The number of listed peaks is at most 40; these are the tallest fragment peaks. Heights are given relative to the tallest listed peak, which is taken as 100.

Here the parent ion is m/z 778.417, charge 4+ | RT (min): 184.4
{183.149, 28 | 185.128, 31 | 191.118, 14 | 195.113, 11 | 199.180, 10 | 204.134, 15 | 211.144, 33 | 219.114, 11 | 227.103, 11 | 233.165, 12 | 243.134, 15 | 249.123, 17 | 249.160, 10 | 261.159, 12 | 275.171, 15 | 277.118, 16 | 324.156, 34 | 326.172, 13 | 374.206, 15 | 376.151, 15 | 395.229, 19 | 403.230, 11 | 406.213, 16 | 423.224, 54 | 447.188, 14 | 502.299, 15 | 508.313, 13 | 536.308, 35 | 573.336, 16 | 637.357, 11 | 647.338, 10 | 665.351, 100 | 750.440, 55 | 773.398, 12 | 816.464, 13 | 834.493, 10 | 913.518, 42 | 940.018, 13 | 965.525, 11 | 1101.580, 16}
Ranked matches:
1) LAFEPLYWNVLLDGKHLGMPPTLVMAGK 0.90
Calculated mass: 3109.6497 Da
Matched intensity: 18%
Bond coverage: 7 of 27
Protein: Sulfide dehydrogenase, flavoprotein subunit, putative (CT1025, Q8KDM1)
Residues: 378-405
Taxon: Chlorobaculum tepidum
Precursor neutral mass: 3109.639 Da
Fragment ions: b2 = 185.128, y2 = 204.134, y3 = 275.171, y4 = 406.213, y8 = 816.464, y9 = 913.518, y11 = 1101.580

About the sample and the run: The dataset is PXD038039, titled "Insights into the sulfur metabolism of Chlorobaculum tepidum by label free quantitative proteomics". Biological source: Chlorobaculum tepidum TLS. Sample conditions: material: whole cell lysate; time: 40 hours post incubation. The proteins had been digested by trypsin. Fragmentation type: HCD.